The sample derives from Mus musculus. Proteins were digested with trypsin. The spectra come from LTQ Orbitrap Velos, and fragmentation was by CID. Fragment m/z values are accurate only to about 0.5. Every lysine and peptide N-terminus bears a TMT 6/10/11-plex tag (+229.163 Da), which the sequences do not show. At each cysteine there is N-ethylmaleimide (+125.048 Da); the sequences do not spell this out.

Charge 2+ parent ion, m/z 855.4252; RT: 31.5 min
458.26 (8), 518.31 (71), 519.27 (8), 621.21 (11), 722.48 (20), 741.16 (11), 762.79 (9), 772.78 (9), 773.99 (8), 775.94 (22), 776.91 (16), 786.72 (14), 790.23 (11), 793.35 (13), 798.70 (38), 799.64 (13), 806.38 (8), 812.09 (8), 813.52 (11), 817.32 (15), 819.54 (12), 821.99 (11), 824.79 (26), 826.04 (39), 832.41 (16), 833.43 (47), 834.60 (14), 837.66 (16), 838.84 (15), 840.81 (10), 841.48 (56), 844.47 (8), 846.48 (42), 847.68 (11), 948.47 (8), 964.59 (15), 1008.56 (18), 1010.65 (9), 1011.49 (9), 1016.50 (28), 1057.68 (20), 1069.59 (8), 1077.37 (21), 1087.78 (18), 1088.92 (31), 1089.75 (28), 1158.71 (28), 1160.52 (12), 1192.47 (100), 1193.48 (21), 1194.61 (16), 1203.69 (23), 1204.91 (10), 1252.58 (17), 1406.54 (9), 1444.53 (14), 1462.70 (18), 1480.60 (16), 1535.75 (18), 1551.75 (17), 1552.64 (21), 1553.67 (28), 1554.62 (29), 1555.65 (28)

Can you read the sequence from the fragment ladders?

Taking the precursor at m/z 855.4252 with its charge of 2+, we get a neutral mass of 1708.836 Da.

From the N-terminus, the b series, with one proton (1.007) as its origin:
b1 458.26: +457.25 = C(+125.05) with the terminal +229.16
b2 621.21: +162.95 = Y
b3 722.48: +101.27 = T
b5 964.59: +242.11 = possibly E + L/I, or N + Q (order not shown)
b6 1077.37: +112.78 = L/I
b7 1192.47: +115.10 = D
b9 1406.54: +214.07 = possibly D + V, or L/I + T (order not shown)
b10 1535.75: +129.21 = E
From the last b ion up to MH+ less water: 156.08 = R

The steps fix CYT<gap 242.11>LD<gap 214.07>ER, where a mass stands for residues that they leave open. Each L may be isoleucine.

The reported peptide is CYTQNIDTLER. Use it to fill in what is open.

The gap of 242.11 is QN, calculated 242.102.
The gap of 214.07 is TL, calculated 214.132.
Calculated mass 1708.829 Da; observed 1708.836 Da.

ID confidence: almost certain, 99%
Labelled peaks:
| m/z | ion |
|---|---|
| 518.31 | y4+ |
| 1252.58 | y10+ |
| 458.26 | b1+ +C |
| 621.21 | b2+ +Y |
| 722.48 | b3+ +T |
| 964.59 | b5+ +QN |
| 1077.37 | b6+ +I |
| 1192.47 | b7+ +D |
| 1406.54 | b9+ +TL |
| 1535.75 | b10+ +E |
| 832.41 | b4-H2O+ |
| 833.43 | b4-NH3+ |
| 846.48 | precursor-H2O++ |
| 519.27 | y4+ iso1 |
| 834.60 | b4-NH3+ iso1 |
| 1193.48 | b7+ iso1 |